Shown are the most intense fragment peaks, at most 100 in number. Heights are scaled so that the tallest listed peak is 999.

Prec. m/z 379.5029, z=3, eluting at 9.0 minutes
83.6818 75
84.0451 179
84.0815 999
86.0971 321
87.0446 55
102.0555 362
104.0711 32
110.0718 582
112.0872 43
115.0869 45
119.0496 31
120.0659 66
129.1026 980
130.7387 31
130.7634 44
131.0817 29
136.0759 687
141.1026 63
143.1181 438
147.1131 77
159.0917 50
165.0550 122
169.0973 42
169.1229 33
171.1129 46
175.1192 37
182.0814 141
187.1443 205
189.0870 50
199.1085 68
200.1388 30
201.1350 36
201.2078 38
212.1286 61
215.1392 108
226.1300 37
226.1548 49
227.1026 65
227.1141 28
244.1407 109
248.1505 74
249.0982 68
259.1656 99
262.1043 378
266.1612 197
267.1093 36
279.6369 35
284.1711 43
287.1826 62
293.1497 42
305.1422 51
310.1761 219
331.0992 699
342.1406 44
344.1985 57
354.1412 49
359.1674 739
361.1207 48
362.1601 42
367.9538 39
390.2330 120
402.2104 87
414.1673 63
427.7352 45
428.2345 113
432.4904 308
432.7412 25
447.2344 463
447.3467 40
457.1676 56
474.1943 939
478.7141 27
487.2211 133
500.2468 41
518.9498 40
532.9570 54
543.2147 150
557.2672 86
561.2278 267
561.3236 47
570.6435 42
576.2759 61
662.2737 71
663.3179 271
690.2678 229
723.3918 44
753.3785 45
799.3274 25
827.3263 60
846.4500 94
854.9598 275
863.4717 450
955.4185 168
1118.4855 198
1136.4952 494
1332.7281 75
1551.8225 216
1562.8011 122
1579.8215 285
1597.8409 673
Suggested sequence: RSDDSEHKY, very strong, 99%
PTMs: none; Chemical formula: C46H69N15O19; Matched intensity: 44%; Cleavages seen: 7 of 8; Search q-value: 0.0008; Protein match: Protein O-mannosyl-transferase 1 (POMT1, Q9Y6A1); Position in protein: 557-565
Assignments:
immonium E-18	84.0451
immonium K-17	84.0815
immonium E	102.0555
immonium H	110.0718
immonium R-17	112.0872
immonium Y	136.0759
y1	182.0814
b2-18	226.1300
b2-17	227.1141
b2	244.1407
y4-18(2+)	279.6369
y2-17	293.1497
y2	310.1761
b3-17	342.1406
internal SEH	354.1412
b3	359.1674
b7(2+)	414.1673
y3	447.2344
b4-17	457.1676
b4	474.1943
b5-18	543.2147
b5	561.2278
y4	576.2759
a6	662.2737
b6	690.2678
a7	799.3274
b7	827.3263
b8	955.4185
p	1136.4952

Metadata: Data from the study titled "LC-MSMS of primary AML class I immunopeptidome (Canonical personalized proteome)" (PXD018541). The sample was obtained from Homo sapiens. Sample details: material: leukemic blasts; clinical group: acute myeloid leukemia; extract: MHC class I peptides. Which protease was used? None; the peptides were measured undigested. For these measurements the instrument was Q Exactive HF.